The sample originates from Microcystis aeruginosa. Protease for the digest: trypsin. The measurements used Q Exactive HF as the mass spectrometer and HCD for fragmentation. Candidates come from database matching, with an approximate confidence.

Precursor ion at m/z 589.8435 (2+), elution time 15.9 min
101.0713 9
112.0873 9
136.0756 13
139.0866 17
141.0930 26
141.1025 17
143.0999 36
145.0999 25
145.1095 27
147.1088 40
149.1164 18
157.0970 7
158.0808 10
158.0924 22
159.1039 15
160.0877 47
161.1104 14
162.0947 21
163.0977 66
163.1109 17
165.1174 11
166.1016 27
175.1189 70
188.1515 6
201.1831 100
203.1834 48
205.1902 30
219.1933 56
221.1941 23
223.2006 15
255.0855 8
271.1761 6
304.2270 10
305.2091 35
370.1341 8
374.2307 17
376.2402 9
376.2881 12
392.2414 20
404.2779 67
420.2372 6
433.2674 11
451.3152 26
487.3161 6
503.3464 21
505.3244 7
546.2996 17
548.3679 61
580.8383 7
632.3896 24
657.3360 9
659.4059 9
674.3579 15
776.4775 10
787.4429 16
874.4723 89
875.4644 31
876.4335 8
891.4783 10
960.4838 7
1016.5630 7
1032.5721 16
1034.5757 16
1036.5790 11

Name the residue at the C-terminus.
R, arginine.

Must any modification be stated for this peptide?
Yes, it has an iTRAQ 8-plex tag on the N-terminus.

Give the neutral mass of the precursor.
1177.672 Da, from (m/z − 1.00728) × 2.

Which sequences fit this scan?
[+304.2054]-SLQGSGGLR (high)

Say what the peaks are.
101.0713	immonium Q
112.0873	immonium R-NH3
158.0924	y1-NH3
175.1189	y1
271.1761	y2-NH3
392.2414	b1
487.3161	b2-H2O
505.3244	b2
546.2996	y6
580.8383	prec-H2O 2+
657.3360	y7-NH3
674.3579	y7
787.4429	y8
891.4783	b7

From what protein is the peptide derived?
Mce/MlaD domain-containing protein (MAE_35560, B0JNE8), residues 259 to 267.

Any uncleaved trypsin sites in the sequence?
None.

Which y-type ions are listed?
y1, y6, y7 and y8.

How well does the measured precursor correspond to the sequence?
The error is +0.2 ppm, given a calculated m/z of 589.8434.